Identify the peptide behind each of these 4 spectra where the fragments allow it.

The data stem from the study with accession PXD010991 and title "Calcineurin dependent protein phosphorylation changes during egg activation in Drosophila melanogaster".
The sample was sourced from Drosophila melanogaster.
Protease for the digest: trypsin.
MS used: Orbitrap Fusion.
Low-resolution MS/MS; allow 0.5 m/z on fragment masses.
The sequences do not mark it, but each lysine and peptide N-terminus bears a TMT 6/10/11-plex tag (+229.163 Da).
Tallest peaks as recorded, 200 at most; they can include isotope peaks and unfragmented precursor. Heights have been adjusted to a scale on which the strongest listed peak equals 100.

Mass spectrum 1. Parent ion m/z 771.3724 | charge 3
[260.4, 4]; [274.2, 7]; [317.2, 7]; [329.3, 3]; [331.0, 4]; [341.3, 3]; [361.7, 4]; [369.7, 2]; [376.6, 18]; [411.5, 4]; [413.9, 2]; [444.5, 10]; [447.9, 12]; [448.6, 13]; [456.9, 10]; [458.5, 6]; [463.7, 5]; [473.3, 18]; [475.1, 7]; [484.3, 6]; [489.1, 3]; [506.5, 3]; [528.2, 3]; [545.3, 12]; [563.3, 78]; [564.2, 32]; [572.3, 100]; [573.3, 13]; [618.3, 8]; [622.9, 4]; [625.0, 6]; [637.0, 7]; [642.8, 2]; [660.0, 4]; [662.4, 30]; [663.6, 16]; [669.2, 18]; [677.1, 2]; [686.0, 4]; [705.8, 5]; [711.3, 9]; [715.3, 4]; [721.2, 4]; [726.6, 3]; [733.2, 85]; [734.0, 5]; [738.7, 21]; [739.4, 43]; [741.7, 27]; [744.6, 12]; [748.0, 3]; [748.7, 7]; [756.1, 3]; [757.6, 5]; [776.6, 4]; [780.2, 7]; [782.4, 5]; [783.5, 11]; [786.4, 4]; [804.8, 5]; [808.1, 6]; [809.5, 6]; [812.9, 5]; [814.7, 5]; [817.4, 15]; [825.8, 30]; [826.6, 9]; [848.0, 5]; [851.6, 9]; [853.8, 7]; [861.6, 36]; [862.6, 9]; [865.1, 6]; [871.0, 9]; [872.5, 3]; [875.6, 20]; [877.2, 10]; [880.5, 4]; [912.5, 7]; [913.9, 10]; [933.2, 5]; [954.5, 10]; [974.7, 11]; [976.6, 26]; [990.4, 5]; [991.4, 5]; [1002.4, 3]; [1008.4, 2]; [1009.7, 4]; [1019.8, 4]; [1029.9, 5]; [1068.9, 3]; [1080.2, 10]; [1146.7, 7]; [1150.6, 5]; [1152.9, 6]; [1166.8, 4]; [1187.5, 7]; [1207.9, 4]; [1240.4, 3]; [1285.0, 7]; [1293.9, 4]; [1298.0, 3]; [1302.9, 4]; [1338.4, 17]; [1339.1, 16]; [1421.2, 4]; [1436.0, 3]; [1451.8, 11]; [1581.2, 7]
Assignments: 274.2 (y2), 563.3 (y5), 662.4 (y6), 733.2 (y7), 861.6 (y8), 974.7 (y9), 1146.7 (y11), 871.0 (y16 2+), 991.4 (y18 2+), 444.5 (b2), 572.3 (b3), 669.2 (b4), 783.5 (b5), 912.5 (b6), 456.9 (b6 2+), 1338.4 (b10), 1451.8 (b11), 825.8 (b13 2+), 875.6 (b14 2+), 976.6 (b16 2+), 741.7 (b12-H3PO4 2+), 545.3 (y10 2+ or y5-H2O), 738.7 (precursor-H3PO4 3+), 564.2 (y5 M+1), 573.3 (b3 M+1), 734.0 (y7 M+1), 862.6 (y8 M+1)
Candidate: TLQPNES[Phospho]SGDLQAVDSSVR [60%]; or TLQPNESS[Phospho]GDLQAVDSSVR [40%]
Positional isomers that this scan does not fully resolve.
Organism: Drosophila melanogaster

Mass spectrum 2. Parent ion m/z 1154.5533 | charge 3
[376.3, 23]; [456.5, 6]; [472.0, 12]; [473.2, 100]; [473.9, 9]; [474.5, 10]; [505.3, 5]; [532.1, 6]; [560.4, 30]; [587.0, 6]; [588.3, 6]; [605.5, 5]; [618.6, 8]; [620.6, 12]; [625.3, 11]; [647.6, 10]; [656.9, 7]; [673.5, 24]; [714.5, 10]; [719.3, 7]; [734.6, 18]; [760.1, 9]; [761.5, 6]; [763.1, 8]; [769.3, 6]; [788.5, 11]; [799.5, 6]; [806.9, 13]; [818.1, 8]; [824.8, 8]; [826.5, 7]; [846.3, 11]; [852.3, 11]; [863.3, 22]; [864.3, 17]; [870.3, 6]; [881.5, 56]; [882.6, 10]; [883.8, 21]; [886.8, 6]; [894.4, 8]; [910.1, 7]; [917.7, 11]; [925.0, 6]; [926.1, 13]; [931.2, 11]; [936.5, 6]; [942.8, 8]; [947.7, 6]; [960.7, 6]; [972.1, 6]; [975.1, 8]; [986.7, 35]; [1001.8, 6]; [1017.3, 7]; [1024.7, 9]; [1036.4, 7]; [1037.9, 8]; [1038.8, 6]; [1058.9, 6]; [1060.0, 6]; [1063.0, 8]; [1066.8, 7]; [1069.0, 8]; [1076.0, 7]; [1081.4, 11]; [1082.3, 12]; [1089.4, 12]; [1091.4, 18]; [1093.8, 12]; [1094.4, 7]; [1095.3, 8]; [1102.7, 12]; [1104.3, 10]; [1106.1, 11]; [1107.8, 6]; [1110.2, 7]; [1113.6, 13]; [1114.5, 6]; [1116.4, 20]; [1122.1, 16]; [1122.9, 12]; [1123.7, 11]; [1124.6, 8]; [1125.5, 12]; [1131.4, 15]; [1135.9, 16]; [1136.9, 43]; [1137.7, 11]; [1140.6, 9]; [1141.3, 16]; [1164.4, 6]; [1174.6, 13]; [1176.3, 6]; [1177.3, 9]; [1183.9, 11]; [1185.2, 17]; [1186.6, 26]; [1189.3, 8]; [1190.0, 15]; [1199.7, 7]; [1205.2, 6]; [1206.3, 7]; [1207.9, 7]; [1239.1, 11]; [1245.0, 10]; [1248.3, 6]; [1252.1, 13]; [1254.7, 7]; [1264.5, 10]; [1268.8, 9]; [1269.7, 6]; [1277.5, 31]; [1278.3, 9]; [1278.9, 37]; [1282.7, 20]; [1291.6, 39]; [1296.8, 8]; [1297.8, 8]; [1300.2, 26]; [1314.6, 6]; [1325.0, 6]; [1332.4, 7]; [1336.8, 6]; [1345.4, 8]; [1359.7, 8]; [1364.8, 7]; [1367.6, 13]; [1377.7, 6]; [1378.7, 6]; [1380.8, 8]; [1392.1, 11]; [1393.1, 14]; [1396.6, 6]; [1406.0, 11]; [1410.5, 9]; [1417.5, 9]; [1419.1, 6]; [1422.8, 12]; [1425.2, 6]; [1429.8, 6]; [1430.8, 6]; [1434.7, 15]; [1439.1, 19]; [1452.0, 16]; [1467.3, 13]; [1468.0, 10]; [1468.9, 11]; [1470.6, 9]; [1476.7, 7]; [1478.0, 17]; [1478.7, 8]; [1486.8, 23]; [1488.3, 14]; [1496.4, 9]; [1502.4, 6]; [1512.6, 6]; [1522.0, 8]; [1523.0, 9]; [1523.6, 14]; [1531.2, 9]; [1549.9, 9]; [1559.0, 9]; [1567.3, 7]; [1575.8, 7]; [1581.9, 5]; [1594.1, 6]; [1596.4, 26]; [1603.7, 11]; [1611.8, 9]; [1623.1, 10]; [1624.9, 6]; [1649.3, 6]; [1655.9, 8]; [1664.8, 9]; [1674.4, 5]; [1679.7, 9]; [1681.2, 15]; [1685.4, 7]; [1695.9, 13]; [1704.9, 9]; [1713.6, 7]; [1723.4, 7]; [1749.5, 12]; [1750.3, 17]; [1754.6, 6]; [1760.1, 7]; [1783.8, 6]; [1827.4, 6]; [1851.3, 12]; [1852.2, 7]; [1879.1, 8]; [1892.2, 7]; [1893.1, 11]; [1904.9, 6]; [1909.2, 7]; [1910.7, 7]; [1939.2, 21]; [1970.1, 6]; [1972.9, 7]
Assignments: 376.3 (y1), 473.2 (y2), 673.5 (y4), 788.5 (y5), 986.7 (y7), 1380.8 (y10), 1611.8 (y13), 1185.2 (y20 2+), 1452.0 (y25 2+), 560.4 (b4), 647.6 (b5), 734.6 (b6), 881.5 (b7), 1277.5 (b11), 1522.0 (b13), 926.1 (b16 2+), 1122.1 (precursor-H3PO4 3+), 882.6 (b7 M+1), 1523.0 (b13 M+1)
Candidate: SGSVSSFPDALDENNTSSGLNS[Phospho]PTDSLPK [45%]; or SGSVSSFPDALDENNTSS[Phospho]GLNSPTDSLPK [25%]; or SGSVSSFPDALDENNTS[Phospho]SGLNSPTDSLPK [20%]
Positional isomers that this scan does not fully resolve.

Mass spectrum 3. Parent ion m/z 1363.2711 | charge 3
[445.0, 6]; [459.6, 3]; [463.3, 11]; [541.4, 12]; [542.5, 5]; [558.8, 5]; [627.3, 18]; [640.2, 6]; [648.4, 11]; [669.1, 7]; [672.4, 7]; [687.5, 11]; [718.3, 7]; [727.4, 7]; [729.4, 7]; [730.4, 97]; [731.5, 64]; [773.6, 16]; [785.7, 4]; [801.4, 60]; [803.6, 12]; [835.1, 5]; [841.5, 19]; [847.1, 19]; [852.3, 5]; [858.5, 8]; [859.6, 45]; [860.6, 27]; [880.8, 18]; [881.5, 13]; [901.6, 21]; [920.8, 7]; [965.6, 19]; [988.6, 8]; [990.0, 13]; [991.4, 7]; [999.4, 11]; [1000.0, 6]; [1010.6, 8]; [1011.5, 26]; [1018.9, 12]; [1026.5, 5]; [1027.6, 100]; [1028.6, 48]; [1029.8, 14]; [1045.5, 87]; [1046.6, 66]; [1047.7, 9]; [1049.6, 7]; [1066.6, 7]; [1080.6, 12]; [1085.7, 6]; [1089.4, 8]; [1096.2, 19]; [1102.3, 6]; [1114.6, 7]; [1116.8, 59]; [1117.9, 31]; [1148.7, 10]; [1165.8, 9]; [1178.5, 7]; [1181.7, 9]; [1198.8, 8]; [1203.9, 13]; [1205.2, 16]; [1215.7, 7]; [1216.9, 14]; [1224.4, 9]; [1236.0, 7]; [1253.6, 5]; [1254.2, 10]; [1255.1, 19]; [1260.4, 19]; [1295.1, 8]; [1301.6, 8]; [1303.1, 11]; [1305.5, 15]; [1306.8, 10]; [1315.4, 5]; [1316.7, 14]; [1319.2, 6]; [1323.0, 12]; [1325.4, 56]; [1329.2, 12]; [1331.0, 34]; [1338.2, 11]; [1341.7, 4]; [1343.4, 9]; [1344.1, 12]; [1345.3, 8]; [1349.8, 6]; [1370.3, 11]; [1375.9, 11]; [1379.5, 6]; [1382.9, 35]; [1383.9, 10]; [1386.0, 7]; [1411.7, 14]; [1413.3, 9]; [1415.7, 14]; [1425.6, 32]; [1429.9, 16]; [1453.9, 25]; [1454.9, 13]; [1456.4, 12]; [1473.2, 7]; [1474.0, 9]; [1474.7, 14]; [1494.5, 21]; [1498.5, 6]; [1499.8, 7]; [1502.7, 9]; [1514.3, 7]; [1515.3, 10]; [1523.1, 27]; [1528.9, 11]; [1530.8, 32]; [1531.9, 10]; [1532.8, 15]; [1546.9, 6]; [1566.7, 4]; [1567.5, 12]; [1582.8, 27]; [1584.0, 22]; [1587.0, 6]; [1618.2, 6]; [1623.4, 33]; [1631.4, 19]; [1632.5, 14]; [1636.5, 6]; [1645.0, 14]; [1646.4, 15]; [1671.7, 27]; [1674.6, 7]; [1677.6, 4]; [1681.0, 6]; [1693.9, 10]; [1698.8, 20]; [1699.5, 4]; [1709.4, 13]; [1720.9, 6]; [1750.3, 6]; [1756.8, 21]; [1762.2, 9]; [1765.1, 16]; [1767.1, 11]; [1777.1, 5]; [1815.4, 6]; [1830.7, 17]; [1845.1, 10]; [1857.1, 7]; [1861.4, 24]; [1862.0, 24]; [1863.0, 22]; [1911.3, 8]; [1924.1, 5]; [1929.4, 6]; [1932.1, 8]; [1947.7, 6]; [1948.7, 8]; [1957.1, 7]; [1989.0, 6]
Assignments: 463.3 (y2), 730.4 (y5), 859.6 (y6), 988.6 (y7), 1045.5 (y8), 1116.8 (y9), 1215.7 (y10), 1114.6 (y20 2+), 672.4 (b4), 801.4 (b5), 1027.6 (b7), 1382.9 (b10), 1453.9 (b11), 1582.8 (b12), 1857.1 (b33 2+), 841.5 (y6-H2O), 1198.8 (y10-NH3), 1341.7 (y12-H2O), 1546.9 (y28-H3PO4 2+), 541.4 (b3-NH3), 1010.6 (b7-NH3), 1473.2 (b26-H3PO4 2+), 1756.8 (b31 2+ or y31-H2O 2+), 1331.0 (precursor-H3PO4 3+), 542.5 (b3-NH3 M+1), 860.6 (y6 M+1), 1028.6 (b7 M+1), 1046.6 (y8 M+1), 1117.9 (y9 M+1), 1383.9 (b10 M+1), 1454.9 (b11 M+1), 1584.0 (b12 M+1)
Candidate: DVNNEPEPEEAEDYS[Phospho]DGQSEGQGSVAGEEPGLSK [50%]; or DVNNEPEPEEAEDYSDGQS[Phospho]EGQGSVAGEEPGLSK [30%]; or DVNNEPEPEEAEDYSDGQSEGQGS[Phospho]VAGEEPGLSK [10%]; or something else [10%]
Positional isomers that this scan does not fully resolve.
Organism: Drosophila melanogaster

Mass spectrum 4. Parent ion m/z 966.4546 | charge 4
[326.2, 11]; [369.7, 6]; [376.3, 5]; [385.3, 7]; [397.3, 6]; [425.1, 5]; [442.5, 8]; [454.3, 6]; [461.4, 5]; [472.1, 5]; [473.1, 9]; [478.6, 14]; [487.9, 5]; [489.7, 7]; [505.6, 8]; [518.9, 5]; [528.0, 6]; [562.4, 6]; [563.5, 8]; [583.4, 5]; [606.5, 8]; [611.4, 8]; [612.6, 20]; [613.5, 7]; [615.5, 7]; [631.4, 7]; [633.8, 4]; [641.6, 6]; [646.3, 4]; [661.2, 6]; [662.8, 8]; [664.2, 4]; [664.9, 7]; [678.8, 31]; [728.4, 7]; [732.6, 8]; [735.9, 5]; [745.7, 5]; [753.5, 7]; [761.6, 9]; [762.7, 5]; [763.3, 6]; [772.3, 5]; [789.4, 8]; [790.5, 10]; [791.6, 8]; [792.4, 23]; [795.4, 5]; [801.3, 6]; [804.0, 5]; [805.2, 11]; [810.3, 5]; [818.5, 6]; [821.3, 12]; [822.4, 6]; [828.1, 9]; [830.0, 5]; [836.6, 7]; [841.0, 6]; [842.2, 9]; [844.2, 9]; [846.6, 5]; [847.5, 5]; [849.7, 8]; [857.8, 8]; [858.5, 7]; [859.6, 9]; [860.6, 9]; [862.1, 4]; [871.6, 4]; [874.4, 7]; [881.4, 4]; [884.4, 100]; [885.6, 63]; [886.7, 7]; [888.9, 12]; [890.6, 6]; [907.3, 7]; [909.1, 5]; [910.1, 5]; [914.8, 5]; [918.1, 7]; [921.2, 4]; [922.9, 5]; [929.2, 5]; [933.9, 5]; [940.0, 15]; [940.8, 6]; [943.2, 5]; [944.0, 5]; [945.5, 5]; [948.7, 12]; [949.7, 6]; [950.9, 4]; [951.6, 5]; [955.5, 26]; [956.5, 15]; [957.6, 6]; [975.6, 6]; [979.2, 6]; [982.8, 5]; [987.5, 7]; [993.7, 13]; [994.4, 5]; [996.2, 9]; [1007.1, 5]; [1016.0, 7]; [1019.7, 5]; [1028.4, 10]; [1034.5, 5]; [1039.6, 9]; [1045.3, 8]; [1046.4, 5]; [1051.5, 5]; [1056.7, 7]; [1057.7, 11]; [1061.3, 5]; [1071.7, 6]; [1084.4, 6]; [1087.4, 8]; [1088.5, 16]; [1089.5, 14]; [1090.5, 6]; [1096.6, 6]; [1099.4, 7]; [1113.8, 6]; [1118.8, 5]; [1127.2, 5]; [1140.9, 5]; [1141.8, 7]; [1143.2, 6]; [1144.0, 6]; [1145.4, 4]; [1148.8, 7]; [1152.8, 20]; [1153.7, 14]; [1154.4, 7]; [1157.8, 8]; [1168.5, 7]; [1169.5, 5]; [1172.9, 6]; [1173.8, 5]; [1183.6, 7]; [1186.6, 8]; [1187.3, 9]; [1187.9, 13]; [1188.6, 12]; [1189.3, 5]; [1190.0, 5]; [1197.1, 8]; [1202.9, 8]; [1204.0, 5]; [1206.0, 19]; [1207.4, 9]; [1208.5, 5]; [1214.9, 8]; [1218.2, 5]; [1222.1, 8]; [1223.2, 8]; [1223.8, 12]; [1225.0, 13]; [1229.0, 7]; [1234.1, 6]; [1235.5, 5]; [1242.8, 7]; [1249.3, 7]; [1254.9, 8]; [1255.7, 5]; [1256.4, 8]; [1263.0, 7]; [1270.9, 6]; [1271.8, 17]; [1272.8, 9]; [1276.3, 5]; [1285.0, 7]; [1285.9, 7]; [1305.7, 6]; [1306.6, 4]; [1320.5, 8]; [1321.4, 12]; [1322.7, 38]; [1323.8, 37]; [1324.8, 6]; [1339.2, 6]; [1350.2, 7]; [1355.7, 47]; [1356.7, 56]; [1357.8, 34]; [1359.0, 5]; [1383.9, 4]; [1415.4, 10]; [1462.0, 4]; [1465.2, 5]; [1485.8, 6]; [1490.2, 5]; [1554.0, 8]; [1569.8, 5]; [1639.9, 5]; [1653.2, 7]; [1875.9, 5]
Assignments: 884.4 (y7), 955.5 (y8), 1355.7 (y12), 678.8 (y12 2+), 842.2 (y15 2+), 1088.5 (y20 2+), 1187.9 (y22 2+), 1320.5 (y24 2+), 562.4 (b4), 789.4 (b6), 1322.7 (b11), 1254.9 (b22 2+), 1271.8 (y24-H3PO4 2+), 1305.7 (b11-NH3), 993.7 (b18-H3PO4 2+), 885.6 (y7 M+1), 1306.6 (b11-NH3 M+1), 1323.8 (b11 M+1)
Candidate: TSSGVQS[Phospho]PVAVS[Phospho]PTPIDAPIDVPDSTAPEEEQPR [55%]; or TSSGVQS[Phospho]PVAVSPT[Phospho]PIDAPIDVPDSTAPEEEQPR [25%]; or something else [20%]
Positional isomers that this scan does not fully resolve.